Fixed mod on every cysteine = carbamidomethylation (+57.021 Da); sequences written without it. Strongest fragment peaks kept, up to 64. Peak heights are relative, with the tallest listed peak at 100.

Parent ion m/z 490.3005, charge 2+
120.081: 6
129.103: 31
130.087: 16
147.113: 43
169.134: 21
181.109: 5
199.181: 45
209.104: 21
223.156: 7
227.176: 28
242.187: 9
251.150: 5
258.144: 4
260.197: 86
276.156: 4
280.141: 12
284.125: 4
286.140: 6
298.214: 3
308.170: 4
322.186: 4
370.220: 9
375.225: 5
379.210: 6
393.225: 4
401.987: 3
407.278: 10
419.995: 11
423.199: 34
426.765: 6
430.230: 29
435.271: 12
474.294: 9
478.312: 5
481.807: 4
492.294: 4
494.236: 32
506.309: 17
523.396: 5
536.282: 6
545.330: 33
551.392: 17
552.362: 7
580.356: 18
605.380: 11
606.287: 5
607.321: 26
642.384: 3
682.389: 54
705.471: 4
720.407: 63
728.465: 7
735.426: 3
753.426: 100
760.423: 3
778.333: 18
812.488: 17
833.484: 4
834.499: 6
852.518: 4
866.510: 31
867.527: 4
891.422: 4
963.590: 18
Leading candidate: LLAHAVDLK
Confidence in the match: 99%
Mods: none | Molecular formula: C45H78N12O12 | Monoisotopic mass: 978.5862 Da | Error: +0.2 ppm | Share of listed intensity explained: 69% | Cleavages seen: 8 of 8 | Organism: Trichoplusia ni | Observed mass: 978.586 Da
Fragment ions:
| m/z | ion |
|---|---|
| 129.103 | y1-H2O |
| 130.087 | y1-NH3 |
| 147.113 | y1 |
| 181.109 | internal-AH-CO |
| 199.181 | a2 |
| 209.104 | internal-AH |
| 227.176 | b2 |
| 242.187 | y2-H2O |
| 260.197 | y2 |
| 280.141 | internal-AHA |
| 286.140 | internal-AVD |
| 298.214 | b3 |
| 308.170 | internal-HAV |
| 322.186 | internal-LAH |
| 375.225 | y3 |
| 379.210 | internal-AHAV |
| 393.225 | internal-LAHA |
| 407.278 | a4 |
| 423.199 | internal-HAVD |
| 435.271 | b4 |
| 474.294 | y4 |
| 478.312 | a5 |
| 506.309 | b5 |
| 545.330 | y5 |
| 605.380 | b6 |
| 682.389 | y6 |
| 720.407 | b7 |
| 753.426 | y7 |
| 833.484 | b8 |
| 866.510 | y8 |

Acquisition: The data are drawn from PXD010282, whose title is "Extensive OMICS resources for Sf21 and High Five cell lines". Organisms in this study: Spodoptera frugiperda and Trichoplusia ni. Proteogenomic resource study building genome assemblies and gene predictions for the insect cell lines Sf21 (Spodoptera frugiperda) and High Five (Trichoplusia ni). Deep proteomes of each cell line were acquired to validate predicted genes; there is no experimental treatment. Proteolytic enzyme: trypsin. Peaks come from MaxQuant's processed lists, in which most multiply charged fragments are given as 1+.